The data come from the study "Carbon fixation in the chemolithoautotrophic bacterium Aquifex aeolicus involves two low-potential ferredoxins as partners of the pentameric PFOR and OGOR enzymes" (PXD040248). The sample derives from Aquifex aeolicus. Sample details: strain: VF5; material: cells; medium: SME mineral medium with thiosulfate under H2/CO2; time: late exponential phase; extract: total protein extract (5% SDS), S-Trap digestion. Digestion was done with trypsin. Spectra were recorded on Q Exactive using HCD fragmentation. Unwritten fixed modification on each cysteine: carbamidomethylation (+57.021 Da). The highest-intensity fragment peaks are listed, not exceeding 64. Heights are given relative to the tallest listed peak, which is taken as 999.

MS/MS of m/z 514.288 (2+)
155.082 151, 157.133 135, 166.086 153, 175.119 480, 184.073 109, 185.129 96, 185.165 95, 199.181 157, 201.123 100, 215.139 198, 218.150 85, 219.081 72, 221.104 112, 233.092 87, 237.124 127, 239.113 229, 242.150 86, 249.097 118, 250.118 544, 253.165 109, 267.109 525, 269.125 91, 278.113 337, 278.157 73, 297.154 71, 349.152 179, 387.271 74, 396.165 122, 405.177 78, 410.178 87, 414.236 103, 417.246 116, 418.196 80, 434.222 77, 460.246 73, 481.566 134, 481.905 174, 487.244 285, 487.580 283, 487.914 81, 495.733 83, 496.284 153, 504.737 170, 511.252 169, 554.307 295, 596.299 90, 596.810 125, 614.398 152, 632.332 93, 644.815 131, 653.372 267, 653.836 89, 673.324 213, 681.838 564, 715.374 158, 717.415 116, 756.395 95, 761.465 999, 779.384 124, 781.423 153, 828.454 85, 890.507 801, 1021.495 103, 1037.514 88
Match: HEFQVVIR, high, 99%
PTMs: none; Chemical formula: C47H74N14O12; Monoisotopic mass: 1026.5611 Da; Intensity explained: 31%; Cleavages seen: 5 of 7; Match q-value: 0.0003; Protein: Collagenase (col, O67129); Location: 196-203; Neutral mass: 1026.561 Da
Peaks accounted for:
155.082 151 ?, 157.133 135 ?, 166.086 153 ?, 175.119 480 y1+, 184.073 109 ?, 185.129 96 ?, 185.165 95 ?, 199.181 157 ?, 201.123 100 ?, 215.139 198 ?, 218.150 85 ?, 219.081 72 ?, 221.104 112 ?, 233.092 87 ?, 237.124 127 ?, 239.113 229 a2+, 242.150 86 ?, 249.097 118 b2-H2O+, 250.118 544 ?, 253.165 109 ?, 267.109 525 b2+, 269.125 91 ?, 278.113 337 ?, 278.157 73 ?, 297.154 71 ?, 349.152 179 ?, 387.271 74 y3+, 396.165 122 b3-H2O+, 405.177 78 int. EFQ, 410.178 87 ?, 414.236 103 ?, 417.246 116 ?, 418.196 80 ?, 434.222 77 ?, 460.246 73 ?, 481.566 134 ?, 481.905 174 ?, 487.244 285 ?, 487.580 283 ?, 487.914 81 ?, 495.733 83 ?, 496.284 153 ?, 504.737 170 ?, 511.252 169 ?, 554.307 295 ?, 596.299 90 ?, 596.810 125 ?, 614.398 152 y5+, 632.332 93 ?, 644.815 131 ?, 653.372 267 ?, 653.836 89 ?, 673.324 213 ?, 681.838 564 ?, 715.374 158 ?, 717.415 116 ?, 756.395 95 ?, 761.465 999 y6+, 779.384 124 ?, 781.423 153 ?, 828.454 85 ?, 890.507 801 y7+, 1021.495 103 ?, 1037.514 88 ?